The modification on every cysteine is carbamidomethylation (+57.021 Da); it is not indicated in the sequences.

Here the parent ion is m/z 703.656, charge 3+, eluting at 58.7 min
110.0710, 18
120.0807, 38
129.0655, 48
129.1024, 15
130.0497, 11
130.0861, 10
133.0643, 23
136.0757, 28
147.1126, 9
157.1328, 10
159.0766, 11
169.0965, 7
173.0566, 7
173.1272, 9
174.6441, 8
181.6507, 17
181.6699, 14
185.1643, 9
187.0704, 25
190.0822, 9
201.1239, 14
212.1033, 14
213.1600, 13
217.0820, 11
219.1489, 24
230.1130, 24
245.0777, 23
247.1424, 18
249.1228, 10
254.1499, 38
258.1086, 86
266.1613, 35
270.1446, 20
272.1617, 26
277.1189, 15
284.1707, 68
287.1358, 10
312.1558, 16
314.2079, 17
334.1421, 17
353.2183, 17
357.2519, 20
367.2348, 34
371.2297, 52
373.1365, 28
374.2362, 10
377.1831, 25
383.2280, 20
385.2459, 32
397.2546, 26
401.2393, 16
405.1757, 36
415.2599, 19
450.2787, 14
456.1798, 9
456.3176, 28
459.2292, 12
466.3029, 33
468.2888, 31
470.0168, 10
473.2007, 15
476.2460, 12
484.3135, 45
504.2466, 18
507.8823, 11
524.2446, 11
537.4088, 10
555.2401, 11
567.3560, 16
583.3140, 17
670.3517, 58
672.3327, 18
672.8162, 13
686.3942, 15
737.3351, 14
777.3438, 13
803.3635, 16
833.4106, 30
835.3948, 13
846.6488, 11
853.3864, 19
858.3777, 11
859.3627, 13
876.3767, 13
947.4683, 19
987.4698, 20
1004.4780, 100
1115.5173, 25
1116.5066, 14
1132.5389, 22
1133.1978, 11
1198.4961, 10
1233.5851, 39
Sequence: AGEFVDEQTQGNYSDAIHK
How sure: high, 99%
Runners-up: none
Elemental formula: C90H133N25O34; Bond coverage: 15 of 18; Source protein: Antitoxin Rv0909 (Rv0909, P9WJ07); Organism: Mycobacterium tuberculosis; Precursor neutral mass: 2107.946 Da
Assigned peaks: 1004.4780 y9, 258.1086 b3, 284.1707 y2, 670.3517 y6, 129.0655 b2, 1233.5851 y11, 120.0807 immonium F, 405.1757 b4, 266.1613 y2-H2O, 468.2888 y4, 833.4106 y7, 373.1365 internal-DEQ, 136.0757 immonium Y, 397.2546 y3, 1115.5173 y10-NH3, 187.0704 internal-GE, 377.1831 a4, 230.1130 a3, 219.1489 internal-FV-CO, 245.0777 internal-DE, 1132.5389 y10, 947.4683 y8, 110.0710 immonium H, 247.1424 internal-FV, 504.2466 b5, 583.3140 y5, 334.1421 internal-GEF, 803.3635 y14(2+), 129.1024 y1-H2O, 277.1189 internal-EF, 450.2787 y4-H2O, 737.3351 y13-NH3(2+), 876.3767 b8, 672.8162 y12-NH3(2+), 476.2460 a5, 159.0766 internal-GE-CO, 217.0820 internal-DE-CO, 287.1358 internal-TQG, 130.0861 y1-NH3, 249.1228 internal-EF-CO, 147.1126 y1

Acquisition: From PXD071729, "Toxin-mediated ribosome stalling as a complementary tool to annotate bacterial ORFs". The sample under study is from Mycobacterium tuberculosis H37Rv. Enzymatic digestion was performed using trypsin. The mass spectrometer was Orbitrap Eclipse.